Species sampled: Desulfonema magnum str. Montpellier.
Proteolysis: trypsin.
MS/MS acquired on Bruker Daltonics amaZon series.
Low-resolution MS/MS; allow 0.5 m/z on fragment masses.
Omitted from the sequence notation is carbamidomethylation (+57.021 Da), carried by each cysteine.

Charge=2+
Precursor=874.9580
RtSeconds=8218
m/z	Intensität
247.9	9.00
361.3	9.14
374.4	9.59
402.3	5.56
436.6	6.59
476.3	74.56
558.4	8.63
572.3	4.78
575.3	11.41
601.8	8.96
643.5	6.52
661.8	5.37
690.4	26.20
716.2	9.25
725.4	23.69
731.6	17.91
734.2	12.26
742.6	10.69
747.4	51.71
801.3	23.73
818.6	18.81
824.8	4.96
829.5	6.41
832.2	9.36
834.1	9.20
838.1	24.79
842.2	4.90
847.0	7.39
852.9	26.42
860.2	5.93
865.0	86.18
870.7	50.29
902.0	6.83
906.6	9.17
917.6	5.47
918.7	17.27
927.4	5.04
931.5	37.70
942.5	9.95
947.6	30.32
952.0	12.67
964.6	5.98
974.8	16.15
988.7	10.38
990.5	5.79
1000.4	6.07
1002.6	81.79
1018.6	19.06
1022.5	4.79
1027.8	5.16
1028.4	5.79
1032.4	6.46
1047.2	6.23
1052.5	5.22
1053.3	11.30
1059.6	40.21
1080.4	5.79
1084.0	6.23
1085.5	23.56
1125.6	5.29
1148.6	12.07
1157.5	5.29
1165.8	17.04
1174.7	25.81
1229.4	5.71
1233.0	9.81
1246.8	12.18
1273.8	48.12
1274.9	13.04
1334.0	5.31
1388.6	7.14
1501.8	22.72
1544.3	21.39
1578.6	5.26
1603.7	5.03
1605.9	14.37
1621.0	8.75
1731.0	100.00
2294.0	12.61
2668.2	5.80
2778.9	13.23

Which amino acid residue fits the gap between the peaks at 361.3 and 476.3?
With a residue mass of 115.0, aspartate (D) matches the gap of 115.0.

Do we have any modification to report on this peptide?
No, there is none to report.

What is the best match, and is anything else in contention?
FLEIVEAEAGDVDITK
How sure: near certain
Next best: n/a

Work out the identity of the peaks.
361.3: y3
476.3: y4
558.4: y5-NH3
575.3: y5
690.4: y6
731.6: b6
747.4: y7
818.6: y8
931.5: b8
947.6: y9
1002.6: b9
1018.6: y10
1059.6: b10
1174.7: b11
1246.8: y12
1273.8: b12
1274.9: b12 M+1
1388.6: b13
1501.8: b14

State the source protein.
Electron transfer flavoprotein (dnm_006980, A0A975BGC6), residues 184 to 199.

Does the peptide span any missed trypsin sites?
No missed cleavages.

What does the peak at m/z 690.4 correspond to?
Peak at m/z 690.4, assigned y6: the last 6 residues (DVDITK), charge 1+.